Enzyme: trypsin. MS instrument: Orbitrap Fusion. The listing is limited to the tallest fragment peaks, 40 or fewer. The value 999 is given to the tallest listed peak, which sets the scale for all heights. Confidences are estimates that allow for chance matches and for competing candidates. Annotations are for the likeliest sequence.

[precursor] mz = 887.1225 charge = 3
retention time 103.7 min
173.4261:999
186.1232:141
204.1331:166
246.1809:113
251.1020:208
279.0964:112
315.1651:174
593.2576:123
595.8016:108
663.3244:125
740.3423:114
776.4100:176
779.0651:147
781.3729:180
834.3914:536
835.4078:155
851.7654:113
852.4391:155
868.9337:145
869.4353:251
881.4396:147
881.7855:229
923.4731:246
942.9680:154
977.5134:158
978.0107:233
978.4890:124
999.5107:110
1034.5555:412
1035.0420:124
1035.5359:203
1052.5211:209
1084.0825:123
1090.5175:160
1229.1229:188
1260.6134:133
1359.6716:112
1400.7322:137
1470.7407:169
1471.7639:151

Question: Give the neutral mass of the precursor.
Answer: Computed: 2658.346 Da. Method: (m/z − 1.00728) × 3.

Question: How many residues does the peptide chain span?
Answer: 25 residues long.

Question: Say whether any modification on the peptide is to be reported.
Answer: Modifications to report: none.

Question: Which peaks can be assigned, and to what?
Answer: {"y2-H2O": 186.1232, "y2": 204.1331, "a2": 251.1020, "b2": 279.0964, "y3-H2O": 315.1651, "b5": 593.2576, "y7": 663.3244, "y8": 776.4100, "b16 2+": 868.9337, "b16 2+ isotope": 869.4353, "parent-NH3 3+": 881.4396, "y9": 923.4731, "y19 2+": 977.5134, "y19 2+ isotope": 978.0107, "y10": 1052.5211, "b10": 1090.5175, "y12": 1260.6134, "y13": 1359.6716, "b14": 1470.7407}

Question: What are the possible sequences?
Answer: DYSQVIGGRNPIVAHEFLGSSVEGK (99%)

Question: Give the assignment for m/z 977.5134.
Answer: Ion: y19 2+. m/z: 977.5134. Corresponds to the last 19 residues (GGRNPIVAHEFLGSSVEGK), charge 2+.

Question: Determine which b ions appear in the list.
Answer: b2, b5, b10, b14 and b16.